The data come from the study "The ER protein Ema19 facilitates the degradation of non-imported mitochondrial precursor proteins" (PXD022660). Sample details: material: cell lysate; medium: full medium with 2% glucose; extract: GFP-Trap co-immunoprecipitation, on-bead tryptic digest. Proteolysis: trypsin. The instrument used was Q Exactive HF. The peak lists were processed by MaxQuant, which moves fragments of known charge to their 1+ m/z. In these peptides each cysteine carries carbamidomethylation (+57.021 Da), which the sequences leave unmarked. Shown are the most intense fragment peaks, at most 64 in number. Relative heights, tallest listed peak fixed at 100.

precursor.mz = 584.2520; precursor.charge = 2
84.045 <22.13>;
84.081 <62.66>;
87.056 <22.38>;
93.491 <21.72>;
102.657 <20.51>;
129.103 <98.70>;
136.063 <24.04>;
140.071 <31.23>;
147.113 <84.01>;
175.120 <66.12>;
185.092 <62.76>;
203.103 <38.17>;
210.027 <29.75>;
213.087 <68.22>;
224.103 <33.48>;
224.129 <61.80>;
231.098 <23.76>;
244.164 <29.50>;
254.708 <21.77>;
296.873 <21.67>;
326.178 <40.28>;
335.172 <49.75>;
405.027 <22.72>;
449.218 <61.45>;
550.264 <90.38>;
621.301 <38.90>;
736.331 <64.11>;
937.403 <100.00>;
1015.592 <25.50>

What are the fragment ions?
147.11: y1 +K; 335.17: y3 +GM; 449.22: y4 +N; 550.26: y5 +T; 621.30: y6 +A; 736.33: y7 +D; 937.40: y9 +SN; 231.10: b2 +ET; 129.10: y1-H2O; 213.09: b2-H2O; 203.10: a2; 84.05: imm. E-H2O; 84.08: imm. K-NH3; 87.06: imm. N

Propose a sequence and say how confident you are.
ETSNDATNGMK, very strong, 99%

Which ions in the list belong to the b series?
b2.

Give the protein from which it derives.
ADP-ribosylation factor guanine nucleotide-exchange factor SEC7 (SEC7, P11075, Saccharomyces cerevisiae), residues 65 to 75.

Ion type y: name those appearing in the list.
y1, y3, y4, y5, y6, y7 and y9.